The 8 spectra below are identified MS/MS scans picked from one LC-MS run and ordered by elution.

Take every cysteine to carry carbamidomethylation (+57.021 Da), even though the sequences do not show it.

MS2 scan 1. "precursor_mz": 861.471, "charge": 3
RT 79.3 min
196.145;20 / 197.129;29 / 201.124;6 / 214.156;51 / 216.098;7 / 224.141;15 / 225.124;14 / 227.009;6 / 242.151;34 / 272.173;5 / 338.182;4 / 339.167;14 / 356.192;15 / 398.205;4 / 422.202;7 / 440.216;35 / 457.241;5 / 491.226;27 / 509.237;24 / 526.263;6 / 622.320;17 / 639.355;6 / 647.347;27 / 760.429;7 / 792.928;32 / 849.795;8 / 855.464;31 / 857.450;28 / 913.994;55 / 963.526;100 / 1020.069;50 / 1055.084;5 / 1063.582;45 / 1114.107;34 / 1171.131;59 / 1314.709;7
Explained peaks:
m/z 647.35: y7
m/z 760.43: y8 +L
m/z 1314.71: y14
m/z 792.93: y16 2+ +NR
m/z 857.45: y17 2+ +E
m/z 913.99: y18 2+ +I
m/z 963.53: y19 2+ +V
m/z 1020.07: y20 2+ +I
m/z 1063.58: y21 2+ +S
m/z 1114.11: y22 2+ +T
m/z 1171.13: y23 2+ +N
m/z 242.15: b2 +QL
m/z 356.19: b3 +N
m/z 457.24: b4 +T
m/z 224.14: b2-H2O
m/z 225.12: b2-NH3
m/z 338.18: b3-H2O
m/z 339.17: b3-NH3
m/z 440.22: b4-NH3
m/z 526.26: b5-H2O
m/z 214.16: a2
m/z 855.46: p-H2O 3+
m/z 201.12: internal SI
m/z 216.10: internal NT
Putative peptide: QLNTSIVIENRPGAESILGATTAAR (0.90)

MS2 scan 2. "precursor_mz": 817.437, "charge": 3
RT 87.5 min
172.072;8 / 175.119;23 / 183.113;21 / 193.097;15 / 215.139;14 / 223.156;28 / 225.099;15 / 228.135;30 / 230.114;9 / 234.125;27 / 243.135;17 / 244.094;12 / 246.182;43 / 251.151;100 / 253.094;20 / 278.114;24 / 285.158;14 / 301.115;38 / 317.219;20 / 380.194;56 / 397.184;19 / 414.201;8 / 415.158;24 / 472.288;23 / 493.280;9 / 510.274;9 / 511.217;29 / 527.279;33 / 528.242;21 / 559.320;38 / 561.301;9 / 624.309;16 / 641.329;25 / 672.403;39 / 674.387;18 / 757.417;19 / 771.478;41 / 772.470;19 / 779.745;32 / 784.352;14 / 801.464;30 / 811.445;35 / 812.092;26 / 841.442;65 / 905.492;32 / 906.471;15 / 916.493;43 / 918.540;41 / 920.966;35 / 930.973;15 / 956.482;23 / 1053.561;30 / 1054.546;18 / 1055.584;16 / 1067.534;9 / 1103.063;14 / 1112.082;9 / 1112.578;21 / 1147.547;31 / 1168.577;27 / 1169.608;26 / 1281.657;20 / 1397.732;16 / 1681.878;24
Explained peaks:
m/z 246.18: y2 +VK
m/z 317.22: y3 +A
m/z 801.46: y8
m/z 916.49: y9 +D
m/z 1053.56: y10 +H
m/z 527.28: y10 2+
m/z 1168.58: y11 +D
m/z 1281.66: y12 +L
m/z 1681.88: y16
m/z 841.44: y16 2+
m/z 905.49: y17 2+ +K
m/z 1112.08: y21 2+
m/z 779.75: y22 3+ +N
m/z 228.14: b2 +IN
m/z 285.16: b3 +G
m/z 528.24: b5 +NE
m/z 641.33: b6 +I
m/z 1397.73: b13
m/z 1067.53: b20 2+
m/z 1103.06: b21 2+ +A
m/z 511.22: b5-NH3
m/z 624.31: b6-NH3
m/z 906.47: b9-NH3
m/z 301.12: internal GNE
m/z 414.20: internal GNEI
m/z 415.16: internal NGNE
m/z 1112.58: y21 2+ isotope
Putative peptide: INGNEIKPGFVLDHDGGLWAAVK (0.98)
Probably co-isolated: GYGFIAPDDGGKDVFVHISAVER (3+), giving y1 175.12, b3 278.11, y5 561.30, y6 674.39, y7 811.45

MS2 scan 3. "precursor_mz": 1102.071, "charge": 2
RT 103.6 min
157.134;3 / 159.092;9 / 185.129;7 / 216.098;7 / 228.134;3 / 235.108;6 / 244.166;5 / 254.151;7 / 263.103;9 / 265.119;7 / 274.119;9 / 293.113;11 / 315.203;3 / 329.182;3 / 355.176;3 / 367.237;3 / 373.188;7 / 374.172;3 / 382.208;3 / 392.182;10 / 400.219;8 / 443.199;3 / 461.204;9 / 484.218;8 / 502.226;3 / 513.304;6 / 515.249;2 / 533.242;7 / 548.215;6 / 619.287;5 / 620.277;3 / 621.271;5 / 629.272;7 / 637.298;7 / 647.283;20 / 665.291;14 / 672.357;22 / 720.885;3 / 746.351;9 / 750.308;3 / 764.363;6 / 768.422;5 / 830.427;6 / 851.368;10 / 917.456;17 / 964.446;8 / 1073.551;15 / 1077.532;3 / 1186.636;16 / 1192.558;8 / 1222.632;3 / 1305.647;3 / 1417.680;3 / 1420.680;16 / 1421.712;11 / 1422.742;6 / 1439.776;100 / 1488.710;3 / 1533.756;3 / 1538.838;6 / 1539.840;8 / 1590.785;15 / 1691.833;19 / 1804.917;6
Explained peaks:
m/z 672.36: y6
m/z 830.43: y8 +GT
m/z 917.46: y9 +S
m/z 1073.55: y11 +GV
m/z 1186.64: y12 +L
m/z 1439.78: y15 +PGV
m/z 1538.84: y16 +V
m/z 293.11: b2 +EY
m/z 392.18: b3 +V
m/z 665.29: b5 +SW
m/z 764.36: b6 +V
m/z 1422.74: y15-NH3
m/z 374.17: b3-H2O
m/z 461.20: b4-H2O
m/z 647.28: b5-H2O
m/z 746.35: b6-H2O
m/z 265.12: a2
m/z 637.30: a5
m/z 254.15: internal VPG
m/z 274.12: internal SW
m/z 355.18: internal VSW-H2O
m/z 367.24: internal PGVL
m/z 373.19: internal VSW
m/z 159.09: W immonium
m/z 1539.84: y16 isotope
Putative peptide: EYVSWVPGVLGVSGTPEEVAK (0.90)
Probably co-isolated: LASQLTGLDIDILTEEEESK (2+), giving b2 185.13, b4 400.22, b5 513.30, y5 621.27, y7 851.37, y8 964.45, y9 1077.53, y10 1192.56, y11 1305.65, y12 1420.68, y13 1533.76, y14 1590.79, y15 1691.83, y16 1804.92

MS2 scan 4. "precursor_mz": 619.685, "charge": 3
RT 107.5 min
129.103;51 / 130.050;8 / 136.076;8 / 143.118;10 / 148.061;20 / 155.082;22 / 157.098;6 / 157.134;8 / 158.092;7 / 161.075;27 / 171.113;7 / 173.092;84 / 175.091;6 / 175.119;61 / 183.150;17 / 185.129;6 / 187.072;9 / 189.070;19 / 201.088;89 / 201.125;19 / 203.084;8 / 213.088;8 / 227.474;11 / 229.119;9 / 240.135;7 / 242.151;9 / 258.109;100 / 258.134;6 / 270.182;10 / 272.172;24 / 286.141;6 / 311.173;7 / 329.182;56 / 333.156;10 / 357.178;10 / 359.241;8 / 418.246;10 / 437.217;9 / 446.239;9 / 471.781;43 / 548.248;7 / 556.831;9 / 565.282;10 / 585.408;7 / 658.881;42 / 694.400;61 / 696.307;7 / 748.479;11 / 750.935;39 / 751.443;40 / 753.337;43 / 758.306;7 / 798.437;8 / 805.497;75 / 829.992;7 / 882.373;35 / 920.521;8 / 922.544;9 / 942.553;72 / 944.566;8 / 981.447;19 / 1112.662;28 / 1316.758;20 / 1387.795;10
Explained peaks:
m/z 175.12: y1 +R
m/z 359.24: y3 +AL
m/z 585.41: y5 +LL
m/z 748.48: y6 +Y
m/z 805.50: y7 +G
m/z 942.55: y8 +H
m/z 471.78: y8 2+
m/z 1112.66: y10 +GI
m/z 556.83: y10 2+
m/z 1316.76: y12 +GF
m/z 658.88: y12 2+
m/z 1387.80: y13 +A
m/z 694.40: y13 2+
m/z 750.94: y14 2+ +I
m/z 201.09: b2 +AE
m/z 258.11: b3 +G
m/z 357.18: b4 +V
m/z 158.09: y1-NH3
m/z 173.09: a2
m/z 329.18: a4
m/z 129.10: internal GV-CO
m/z 143.12: internal GI-CO
m/z 157.10: internal GV
m/z 157.13: internal IA-CO
m/z 171.11: internal GI
m/z 185.13: internal IA
m/z 187.07: internal EG
m/z 242.15: internal IAG
m/z 270.18: internal GVI
m/z 286.14: internal EGV
m/z 333.16: internal AGFG
m/z 136.08: Y immonium
m/z 751.44: y14 2+ isotope
Putative peptide: AEGVIAGFGIHGYLLALR (0.99)

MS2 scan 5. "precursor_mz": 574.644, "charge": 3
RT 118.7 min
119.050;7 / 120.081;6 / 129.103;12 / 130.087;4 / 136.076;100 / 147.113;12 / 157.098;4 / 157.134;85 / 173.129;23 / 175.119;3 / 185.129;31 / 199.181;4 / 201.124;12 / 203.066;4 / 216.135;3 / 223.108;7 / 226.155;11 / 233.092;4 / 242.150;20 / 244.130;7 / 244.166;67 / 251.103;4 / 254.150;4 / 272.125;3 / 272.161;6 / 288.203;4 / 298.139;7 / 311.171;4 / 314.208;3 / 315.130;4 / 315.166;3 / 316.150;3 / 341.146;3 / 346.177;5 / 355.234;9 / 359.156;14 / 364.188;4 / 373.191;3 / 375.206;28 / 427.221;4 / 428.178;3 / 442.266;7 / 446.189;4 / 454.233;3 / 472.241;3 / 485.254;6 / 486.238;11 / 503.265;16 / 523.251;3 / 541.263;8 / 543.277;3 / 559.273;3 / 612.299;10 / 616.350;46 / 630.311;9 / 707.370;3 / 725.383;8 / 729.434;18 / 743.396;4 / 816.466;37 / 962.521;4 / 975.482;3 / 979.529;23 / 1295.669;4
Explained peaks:
m/z 147.11: y1 +K
m/z 244.17: y2 +P
m/z 375.21: y3 +M
m/z 503.27: y4 +Q
m/z 616.35: y5 +L
m/z 729.43: y6 +I
m/z 816.47: y7 +S
m/z 979.53: y8 +Y
m/z 185.13: b2 +AL
m/z 272.16: b3 +S
m/z 543.28: b6 +GVD
m/z 630.31: b7 +S
m/z 743.40: b8 +L
m/z 129.10: y1-H2O
m/z 130.09: y1-NH3
m/z 226.16: y2-H2O
m/z 485.25: y4-H2O
m/z 486.24: y4-NH3
m/z 254.15: b3-H2O
m/z 311.17: b4-H2O
m/z 612.30: b7-H2O
m/z 725.38: b8-H2O
m/z 975.48: b10-H2O
m/z 157.13: a2
m/z 157.10: internal GV
m/z 173.13: internal LS-CO
m/z 201.12: internal LS
m/z 203.07: internal DS
m/z 223.11: internal YS-CO
m/z 233.09: internal YS-H2O
m/z 242.15: internal LQ
m/z 244.13: internal SGV
m/z 251.10: internal YS
m/z 272.13: internal GVD
m/z 298.14: internal DSL-H2O
m/z 314.21: internal SIL
m/z 316.15: internal DSL
m/z 346.18: internal SLY-H2O
m/z 355.23: internal ILQ
m/z 359.16: internal SGVD
m/z 364.19: internal SLY
m/z 373.19: internal LQM
m/z 442.27: internal SILQ
m/z 136.08: Y immonium
Putative peptide: ALSGVDSLYSILQMPK (0.99)

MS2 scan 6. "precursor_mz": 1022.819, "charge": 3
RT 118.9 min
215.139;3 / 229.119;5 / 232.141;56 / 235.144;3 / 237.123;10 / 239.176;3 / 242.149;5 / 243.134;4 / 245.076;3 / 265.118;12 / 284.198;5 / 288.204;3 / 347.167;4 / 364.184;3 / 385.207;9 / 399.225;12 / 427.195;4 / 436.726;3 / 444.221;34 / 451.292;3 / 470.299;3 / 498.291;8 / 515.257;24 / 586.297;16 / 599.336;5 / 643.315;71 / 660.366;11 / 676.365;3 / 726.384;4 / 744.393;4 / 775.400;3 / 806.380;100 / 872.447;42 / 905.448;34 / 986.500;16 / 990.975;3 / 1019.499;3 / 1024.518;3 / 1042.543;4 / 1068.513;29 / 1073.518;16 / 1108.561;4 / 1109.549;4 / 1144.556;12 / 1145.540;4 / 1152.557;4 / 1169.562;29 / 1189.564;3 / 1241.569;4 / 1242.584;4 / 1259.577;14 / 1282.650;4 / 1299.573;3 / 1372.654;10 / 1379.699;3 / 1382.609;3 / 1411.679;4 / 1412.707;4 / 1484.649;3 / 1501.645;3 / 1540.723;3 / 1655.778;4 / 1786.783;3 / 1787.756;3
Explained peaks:
m/z 232.14: y2 +GR
m/z 347.17: y3 +D
m/z 444.22: y4 +P
m/z 515.26: y5 +A
m/z 586.30: y6 +A
m/z 643.32: y7 +G
m/z 806.38: y8 +Y
m/z 905.45: y9 +V
m/z 1068.51: y10 +Y
m/z 1169.56: y11 +T
m/z 1282.65: y12 +I
m/z 1786.78: y16
m/z 284.20: b3 +GLI
m/z 399.23: b4 +D
m/z 498.29: b5 +V
m/z 599.34: b6 +T
m/z 1152.56: b10
m/z 1411.68: b12 +KM
m/z 1540.72: b13 +E
m/z 1655.78: b14 +D
m/z 427.20: y4-NH3
m/z 744.39: b7-H2O
m/z 990.98: b17-H2O 2+
m/z 470.30: a5
m/z 215.14: internal IT
m/z 229.12: internal ID
m/z 237.12: internal TY-CO
m/z 243.13: internal EI
m/z 245.08: internal ED
m/z 265.12: internal TY
m/z 364.18: internal VTY
Putative peptide: GLIDVTYFNEKMEDEITYVYGAAPDGR (0.99)
Probably co-isolated: LQATEDLSLALNYTYLDASNPDGSVEIR (3+), giving b2 242.15, y2 288.20, y6 660.37, y7 775.40, y8 872.45, b10 1042.54, y10 1073.52, y11 1144.56

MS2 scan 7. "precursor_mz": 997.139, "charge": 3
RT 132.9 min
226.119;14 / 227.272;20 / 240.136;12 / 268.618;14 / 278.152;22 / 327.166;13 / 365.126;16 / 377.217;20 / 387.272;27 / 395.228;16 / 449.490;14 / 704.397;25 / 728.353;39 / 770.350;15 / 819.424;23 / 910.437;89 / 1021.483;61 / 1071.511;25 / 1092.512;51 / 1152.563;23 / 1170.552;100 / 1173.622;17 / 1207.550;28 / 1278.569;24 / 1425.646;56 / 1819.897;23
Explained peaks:
m/z 387.27: y3 +IVR
m/z 704.40: y5 +MW
m/z 819.42: y6 +D
m/z 1021.48: y8 +SD
m/z 1092.51: y9 +A
m/z 1207.55: y10 +D
m/z 1278.57: y11 +A
m/z 1425.65: y12 +F
m/z 1819.90: y16
m/z 910.44: y16 2+
m/z 770.35: b8
m/z 1071.51: b11 +GPF
m/z 1170.55: b12 +V
m/z 1152.56: b12-H2O
m/z 395.23: internal VPPT
Putative peptide: LVCGGPGEGPFVPPTVFADASDDMWIVR (0.90)

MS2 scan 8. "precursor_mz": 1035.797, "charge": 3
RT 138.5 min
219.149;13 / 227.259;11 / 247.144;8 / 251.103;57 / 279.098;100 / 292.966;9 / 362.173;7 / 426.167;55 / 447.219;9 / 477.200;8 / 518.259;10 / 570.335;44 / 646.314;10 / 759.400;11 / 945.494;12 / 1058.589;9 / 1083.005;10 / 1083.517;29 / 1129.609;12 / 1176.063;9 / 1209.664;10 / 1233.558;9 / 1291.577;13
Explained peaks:
m/z 447.22: y4
m/z 518.26: y5 +A
m/z 646.31: y6 +Q
m/z 759.40: y7 +L
m/z 945.49: y9 +SV
m/z 1058.59: y10 +L
m/z 1129.61: y11 +A
m/z 1083.01: y20 2+
m/z 1176.06: y21 2+ +W
m/z 1233.56: y22 2+ +D
m/z 279.10: b2 +DY
m/z 426.17: b3 +F
m/z 251.10: a2
m/z 219.15: internal FV-CO
m/z 247.14: internal FV
m/z 362.17: internal FVD
m/z 477.20: internal FVDD
Putative peptide: DYFVDDWGYDADYVDHALSVLQANADK (0.90)

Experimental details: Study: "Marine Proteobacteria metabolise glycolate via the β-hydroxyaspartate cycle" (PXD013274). This sample is of Paracoccus denitrificans PD1222 origin. Conditions of this sample: strain: PD1222; material: cells; time: mid-exponential phase; extract: SDS lysate, tryptic peptides (SP3). Digestion of the proteins employed trypsin. MS used: Q Exactive.